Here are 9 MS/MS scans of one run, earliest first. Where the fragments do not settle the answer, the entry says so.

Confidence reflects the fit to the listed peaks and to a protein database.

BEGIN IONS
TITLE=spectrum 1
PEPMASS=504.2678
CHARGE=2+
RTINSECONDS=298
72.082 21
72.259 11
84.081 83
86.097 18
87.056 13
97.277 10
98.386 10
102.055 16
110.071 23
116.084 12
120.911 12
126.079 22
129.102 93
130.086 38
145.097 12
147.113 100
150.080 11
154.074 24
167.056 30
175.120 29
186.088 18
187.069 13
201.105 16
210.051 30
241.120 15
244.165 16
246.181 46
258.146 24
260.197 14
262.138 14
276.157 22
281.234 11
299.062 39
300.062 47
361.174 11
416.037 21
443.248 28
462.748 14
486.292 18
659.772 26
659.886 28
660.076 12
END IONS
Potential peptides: unidentified

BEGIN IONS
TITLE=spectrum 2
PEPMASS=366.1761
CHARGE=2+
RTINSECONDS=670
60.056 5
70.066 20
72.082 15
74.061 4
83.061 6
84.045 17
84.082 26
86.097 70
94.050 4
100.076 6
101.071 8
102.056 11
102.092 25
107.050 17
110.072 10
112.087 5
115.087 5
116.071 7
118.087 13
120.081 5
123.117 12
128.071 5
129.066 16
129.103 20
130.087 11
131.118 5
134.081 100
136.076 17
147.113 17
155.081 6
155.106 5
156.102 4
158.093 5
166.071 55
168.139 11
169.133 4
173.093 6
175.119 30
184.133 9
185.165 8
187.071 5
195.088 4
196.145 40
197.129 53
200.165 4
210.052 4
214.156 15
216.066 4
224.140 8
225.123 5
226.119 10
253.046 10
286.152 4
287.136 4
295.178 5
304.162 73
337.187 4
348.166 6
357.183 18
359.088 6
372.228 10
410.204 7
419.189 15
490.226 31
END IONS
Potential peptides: no reliable match

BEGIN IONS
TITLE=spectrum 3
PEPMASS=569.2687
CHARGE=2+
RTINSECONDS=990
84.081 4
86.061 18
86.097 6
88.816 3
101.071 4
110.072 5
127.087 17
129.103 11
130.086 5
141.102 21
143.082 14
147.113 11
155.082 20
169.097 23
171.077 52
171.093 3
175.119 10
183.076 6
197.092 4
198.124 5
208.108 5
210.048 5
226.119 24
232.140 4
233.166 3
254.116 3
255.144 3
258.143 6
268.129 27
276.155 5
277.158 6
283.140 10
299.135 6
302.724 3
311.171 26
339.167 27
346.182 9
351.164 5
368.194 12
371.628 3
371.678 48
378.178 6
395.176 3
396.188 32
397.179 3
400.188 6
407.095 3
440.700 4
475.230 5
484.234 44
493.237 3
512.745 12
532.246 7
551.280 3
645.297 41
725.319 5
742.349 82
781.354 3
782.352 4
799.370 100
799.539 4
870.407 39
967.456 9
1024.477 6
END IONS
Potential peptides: unknown

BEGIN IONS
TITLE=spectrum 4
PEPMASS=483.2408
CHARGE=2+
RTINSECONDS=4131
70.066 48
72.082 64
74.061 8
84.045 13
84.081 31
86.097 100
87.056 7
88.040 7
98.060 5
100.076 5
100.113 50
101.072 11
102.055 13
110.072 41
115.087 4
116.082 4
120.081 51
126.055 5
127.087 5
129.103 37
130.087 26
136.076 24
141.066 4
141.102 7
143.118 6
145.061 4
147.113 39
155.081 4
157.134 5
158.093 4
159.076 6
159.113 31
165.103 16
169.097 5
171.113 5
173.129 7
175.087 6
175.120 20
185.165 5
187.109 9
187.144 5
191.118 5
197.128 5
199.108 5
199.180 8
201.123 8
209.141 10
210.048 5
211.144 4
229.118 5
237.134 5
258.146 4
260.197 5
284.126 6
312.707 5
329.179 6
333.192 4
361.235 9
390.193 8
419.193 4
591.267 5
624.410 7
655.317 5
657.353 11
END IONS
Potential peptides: none found

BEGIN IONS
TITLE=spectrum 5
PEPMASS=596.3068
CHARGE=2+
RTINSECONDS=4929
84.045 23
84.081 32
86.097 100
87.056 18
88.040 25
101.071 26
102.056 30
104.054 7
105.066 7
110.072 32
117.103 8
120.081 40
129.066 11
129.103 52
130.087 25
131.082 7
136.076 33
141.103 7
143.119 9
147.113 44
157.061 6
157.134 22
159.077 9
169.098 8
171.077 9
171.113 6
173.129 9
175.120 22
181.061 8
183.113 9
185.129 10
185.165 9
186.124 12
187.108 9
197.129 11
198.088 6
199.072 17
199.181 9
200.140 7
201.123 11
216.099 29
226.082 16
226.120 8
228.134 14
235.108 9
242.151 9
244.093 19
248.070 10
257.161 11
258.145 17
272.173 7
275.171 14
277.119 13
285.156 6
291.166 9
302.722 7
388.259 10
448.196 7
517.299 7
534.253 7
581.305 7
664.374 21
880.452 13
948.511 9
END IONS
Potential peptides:
- NENGIFEIQK (prob. 0.90)
Mods: none; Error: +4.9 ppm; Intensity explained: 54%; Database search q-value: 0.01; Order not fixed by the main ion series: N1-E2, N3-I5
Ion assignments:
| m/z | ion |
|---|---|
| 86.097 | imm. L/I |
| 129.103 | y1-H2O |
| 147.113 | y1 |
| 120.081 | imm. F |
| 84.081 | imm. K-NH3 |
| 102.056 | imm. E |
| 216.099 | a2 |
| 101.071 | imm. Q |
| 130.087 | y1-NH3 |
| 84.045 | imm. E-H2O |
| 664.374 | y5 |
| 244.093 | b2 |
| 87.056 | a1 |
| 258.145 | y2-NH3 |
| 226.082 | b2-H2O |
| 275.171 | y2 |
| 257.161 | y2-H2O |
| 388.259 | y3 |
| 948.511 | y8 |
| 517.299 | y4 |
| 285.156 | internal NGI |

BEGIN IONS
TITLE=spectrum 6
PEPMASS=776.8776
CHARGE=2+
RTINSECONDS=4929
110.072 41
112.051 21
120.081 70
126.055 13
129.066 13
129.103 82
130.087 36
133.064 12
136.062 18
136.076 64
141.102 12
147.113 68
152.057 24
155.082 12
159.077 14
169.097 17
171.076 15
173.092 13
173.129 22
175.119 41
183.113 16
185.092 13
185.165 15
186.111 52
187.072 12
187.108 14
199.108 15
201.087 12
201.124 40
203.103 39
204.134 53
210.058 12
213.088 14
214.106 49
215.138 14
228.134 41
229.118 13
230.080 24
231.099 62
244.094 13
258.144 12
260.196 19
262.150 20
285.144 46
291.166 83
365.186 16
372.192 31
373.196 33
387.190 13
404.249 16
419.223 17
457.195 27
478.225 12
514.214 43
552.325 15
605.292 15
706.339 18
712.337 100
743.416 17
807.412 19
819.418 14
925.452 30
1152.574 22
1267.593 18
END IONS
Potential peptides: none found

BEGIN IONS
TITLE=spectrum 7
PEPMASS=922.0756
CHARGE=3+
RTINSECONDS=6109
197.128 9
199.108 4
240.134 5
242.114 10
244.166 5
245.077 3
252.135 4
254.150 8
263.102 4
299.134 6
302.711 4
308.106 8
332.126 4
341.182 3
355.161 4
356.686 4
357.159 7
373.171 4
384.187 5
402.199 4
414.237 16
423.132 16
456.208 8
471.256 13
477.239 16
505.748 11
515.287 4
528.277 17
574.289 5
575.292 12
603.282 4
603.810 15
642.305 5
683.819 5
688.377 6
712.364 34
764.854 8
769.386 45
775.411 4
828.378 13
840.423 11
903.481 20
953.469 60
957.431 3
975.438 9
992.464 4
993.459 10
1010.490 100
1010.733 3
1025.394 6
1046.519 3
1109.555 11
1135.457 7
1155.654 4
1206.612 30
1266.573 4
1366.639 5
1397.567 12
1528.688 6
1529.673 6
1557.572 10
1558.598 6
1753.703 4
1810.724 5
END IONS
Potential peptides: no confident match

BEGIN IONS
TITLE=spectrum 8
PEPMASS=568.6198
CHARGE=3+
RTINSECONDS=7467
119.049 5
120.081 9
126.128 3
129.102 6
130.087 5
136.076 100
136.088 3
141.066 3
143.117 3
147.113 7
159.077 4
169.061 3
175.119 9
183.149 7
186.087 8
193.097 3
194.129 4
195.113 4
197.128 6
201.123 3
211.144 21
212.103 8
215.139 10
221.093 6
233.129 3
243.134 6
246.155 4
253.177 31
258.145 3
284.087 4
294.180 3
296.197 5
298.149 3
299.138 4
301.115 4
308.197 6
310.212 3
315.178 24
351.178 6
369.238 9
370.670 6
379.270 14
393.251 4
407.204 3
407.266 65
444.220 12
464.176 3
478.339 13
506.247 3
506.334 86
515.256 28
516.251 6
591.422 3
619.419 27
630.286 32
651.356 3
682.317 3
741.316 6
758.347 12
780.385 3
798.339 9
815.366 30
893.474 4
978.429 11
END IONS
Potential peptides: unidentified

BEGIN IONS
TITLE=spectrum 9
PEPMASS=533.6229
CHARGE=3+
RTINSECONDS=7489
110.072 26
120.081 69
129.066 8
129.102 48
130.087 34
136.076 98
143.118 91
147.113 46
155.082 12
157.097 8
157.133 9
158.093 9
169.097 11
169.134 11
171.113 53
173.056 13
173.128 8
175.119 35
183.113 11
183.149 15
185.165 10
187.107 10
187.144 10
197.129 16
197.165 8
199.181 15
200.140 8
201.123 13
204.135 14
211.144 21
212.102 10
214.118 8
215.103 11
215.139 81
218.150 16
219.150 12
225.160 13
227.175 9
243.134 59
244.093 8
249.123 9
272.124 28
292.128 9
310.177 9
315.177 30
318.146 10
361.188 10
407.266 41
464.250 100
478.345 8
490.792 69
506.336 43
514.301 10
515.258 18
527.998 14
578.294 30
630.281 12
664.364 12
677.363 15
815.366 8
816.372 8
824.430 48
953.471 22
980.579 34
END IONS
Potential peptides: none found

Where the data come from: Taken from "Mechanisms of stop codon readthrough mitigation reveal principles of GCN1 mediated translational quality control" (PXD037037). The study covers Caenorhabditis elegans and Homo sapiens. The proteins underwent trypsin digestion. Acquisition: HCD on Q Exactive HF.